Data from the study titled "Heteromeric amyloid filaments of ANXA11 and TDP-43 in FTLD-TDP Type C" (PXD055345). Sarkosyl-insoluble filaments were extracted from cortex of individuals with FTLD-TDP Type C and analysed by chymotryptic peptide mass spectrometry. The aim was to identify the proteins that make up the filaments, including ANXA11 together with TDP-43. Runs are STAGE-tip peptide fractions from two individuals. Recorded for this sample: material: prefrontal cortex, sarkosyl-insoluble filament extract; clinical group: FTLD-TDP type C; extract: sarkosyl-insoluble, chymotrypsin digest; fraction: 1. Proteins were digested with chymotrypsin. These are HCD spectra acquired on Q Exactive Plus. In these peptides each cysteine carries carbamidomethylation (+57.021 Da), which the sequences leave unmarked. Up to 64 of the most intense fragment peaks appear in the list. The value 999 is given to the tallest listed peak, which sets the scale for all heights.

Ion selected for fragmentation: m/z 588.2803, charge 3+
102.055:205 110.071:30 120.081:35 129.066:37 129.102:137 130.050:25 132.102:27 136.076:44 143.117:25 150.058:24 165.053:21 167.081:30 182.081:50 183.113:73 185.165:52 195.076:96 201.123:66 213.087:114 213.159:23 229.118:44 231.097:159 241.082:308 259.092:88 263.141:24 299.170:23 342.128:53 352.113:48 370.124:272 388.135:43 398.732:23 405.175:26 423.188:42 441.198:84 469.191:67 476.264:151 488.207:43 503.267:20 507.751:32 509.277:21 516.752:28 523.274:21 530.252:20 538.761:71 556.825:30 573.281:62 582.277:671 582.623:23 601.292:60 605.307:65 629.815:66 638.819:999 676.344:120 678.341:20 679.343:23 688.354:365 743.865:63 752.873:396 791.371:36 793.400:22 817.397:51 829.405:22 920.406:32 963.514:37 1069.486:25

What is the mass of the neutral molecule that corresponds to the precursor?
Computed: 1761.819 Da. Method: (m/z − 1.00728) × 3.

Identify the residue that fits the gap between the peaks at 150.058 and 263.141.
With a residue mass of 113.084, leucine or isoleucine (L/I) matches the gap of 113.083.

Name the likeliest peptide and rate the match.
{"EEEVLSREDAEGRLM": "99%"}

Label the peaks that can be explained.
150.058 → y1
263.141 → y2
476.264 → y4
605.307 → y5
676.344 → y6
791.371 → y7
920.406 → y8
538.761 → y9^2
582.277 → y10^2
638.819 → y11^2
688.354 → y12^2
752.873 → y13^2
817.397 → y14^2
259.092 → b2
388.135 → b3
530.252 → y9-17^2
629.815 → y11-18^2
679.343 → y12-18^2
743.865 → y13-18^2
241.082 → b2-18
370.124 → b3-18
469.191 → b4-18
1069.486 → b9-18
102.055 → a1
231.097 → a2
183.113 → int(LS-18)
185.165 → int(VL-28)
201.123 → int(LS)
213.159 → int(VL)
229.118 → int(EV)
488.207 → int(SRED)